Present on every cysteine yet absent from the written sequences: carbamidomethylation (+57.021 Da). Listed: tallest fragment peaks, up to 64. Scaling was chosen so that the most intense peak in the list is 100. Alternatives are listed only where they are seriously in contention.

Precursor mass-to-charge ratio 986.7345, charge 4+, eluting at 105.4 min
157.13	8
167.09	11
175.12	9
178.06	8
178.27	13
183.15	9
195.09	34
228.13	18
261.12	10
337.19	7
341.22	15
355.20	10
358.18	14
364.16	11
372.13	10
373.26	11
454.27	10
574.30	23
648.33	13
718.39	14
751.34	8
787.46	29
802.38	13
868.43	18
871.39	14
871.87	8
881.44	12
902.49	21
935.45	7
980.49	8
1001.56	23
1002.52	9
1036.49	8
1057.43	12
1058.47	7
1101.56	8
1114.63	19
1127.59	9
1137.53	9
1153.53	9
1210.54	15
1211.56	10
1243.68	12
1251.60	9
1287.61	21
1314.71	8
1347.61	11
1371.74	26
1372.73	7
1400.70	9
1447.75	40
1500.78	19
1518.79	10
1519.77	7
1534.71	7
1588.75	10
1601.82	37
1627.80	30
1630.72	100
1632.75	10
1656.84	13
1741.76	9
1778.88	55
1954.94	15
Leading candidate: ALSGGVYPVSAVLADDPIM[Oxidation]LSIQPGEHGSTYGGNPLGCK [very likely, 90%]
Monoisotopic mass: 3942.9132 Da
Precursor mass error: -1.1 ppm
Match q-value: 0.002
Observed mass: 3942.909 Da
Ions assigned:
internal-PVSA: 355.20
internal-PIM[Oxidation]: 358.18
y3+: 364.16
internal-PVSAV: 454.27
y5+: 574.30
b7+: 648.33
y8+: 802.38
b11+: 1002.52
y20++: 1036.49
y11+: 1153.53
y13+: 1347.61
y16+: 1630.72
y17-NH3+: 1741.76

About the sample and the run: Recorded for this sample: organism: Cuerna striata; material: spermatostyles (pooled from several males); extract: SDS-PAGE gel slice, in-gel tryptic digest; fraction: gel slice 2. Peptides were generated by digestion with trypsin. Acquired on Orbitrap Fusion Lumos.